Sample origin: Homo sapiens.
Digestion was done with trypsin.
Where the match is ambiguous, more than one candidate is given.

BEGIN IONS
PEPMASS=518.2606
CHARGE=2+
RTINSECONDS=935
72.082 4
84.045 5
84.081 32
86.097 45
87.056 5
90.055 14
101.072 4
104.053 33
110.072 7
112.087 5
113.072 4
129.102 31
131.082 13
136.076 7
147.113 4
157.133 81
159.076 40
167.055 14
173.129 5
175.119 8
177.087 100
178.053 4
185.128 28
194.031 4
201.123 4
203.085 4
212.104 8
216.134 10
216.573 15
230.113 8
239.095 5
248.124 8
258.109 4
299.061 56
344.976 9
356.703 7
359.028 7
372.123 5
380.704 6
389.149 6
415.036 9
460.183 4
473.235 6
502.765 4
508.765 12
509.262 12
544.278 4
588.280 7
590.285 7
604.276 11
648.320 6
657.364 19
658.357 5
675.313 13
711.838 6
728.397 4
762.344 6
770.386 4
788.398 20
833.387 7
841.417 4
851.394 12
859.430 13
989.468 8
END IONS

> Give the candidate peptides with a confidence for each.
ALSKQEMASA, 0.99

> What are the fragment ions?
177.087 y2, 157.133 a2, 86.097 L/I immonium, 159.076 y2-H2O, 104.053 M immonium, 84.081 K-NH3 immonium, 185.128 b2, 788.398 b7, 657.364 b6, 90.055 y1, 859.430 b8, 509.262 precursor-H2O^2+, 851.394 y8, 216.134 internal-SK, 230.113 y3-H2O, 248.124 y3, 833.387 y8-H2O, 389.149 internal-QEM, 473.235 internal-SKQE, 84.045 E-H2O immonium, 173.129 internal-LS-CO, 201.123 internal-LS, 101.072 Q immonium, 770.386 b7-H2O, 841.417 b8-H2O, 258.109 internal-QE, 460.183 internal-QEMA, 203.085 internal-MA